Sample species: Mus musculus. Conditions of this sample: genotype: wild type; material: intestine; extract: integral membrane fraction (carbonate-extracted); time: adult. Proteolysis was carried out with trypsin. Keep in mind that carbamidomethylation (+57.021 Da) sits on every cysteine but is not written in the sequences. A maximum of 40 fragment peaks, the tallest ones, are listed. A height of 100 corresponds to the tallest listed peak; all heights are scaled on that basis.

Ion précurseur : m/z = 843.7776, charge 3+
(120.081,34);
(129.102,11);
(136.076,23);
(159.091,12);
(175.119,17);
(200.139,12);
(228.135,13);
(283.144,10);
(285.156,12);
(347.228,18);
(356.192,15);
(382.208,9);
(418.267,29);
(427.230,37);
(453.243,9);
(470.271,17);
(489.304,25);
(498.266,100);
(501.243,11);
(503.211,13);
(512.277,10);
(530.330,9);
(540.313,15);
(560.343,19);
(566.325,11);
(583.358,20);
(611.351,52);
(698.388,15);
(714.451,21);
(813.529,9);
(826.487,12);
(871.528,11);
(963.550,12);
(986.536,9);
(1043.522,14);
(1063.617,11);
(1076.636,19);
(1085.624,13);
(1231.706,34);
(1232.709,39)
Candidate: FYSWTPGFGAALPASYVAILIER 90%
Modified residues: none
Elemental formula: C123H177N27O31
Monoisotopic mass: 2528.3104 Da
Mass error: +0.2 ppm
Intensity explained: 28%
Bond coverage: 5 of 22
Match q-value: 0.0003
Organism: Mus musculus
Order not shown by the fragments: F1-L12, P13-A14, S15-V17, A18-I19, L20-E22
Interpreted peaks: y11 isotope (1232.709) | imm F (120.081) | y11 (1231.706) | imm Y (136.076) | y6 (714.451) | y1 (175.119) | imm W (159.091) | int PGFGAA (501.243) | y9 (1063.617) | a2 (283.144) | y4 (530.330)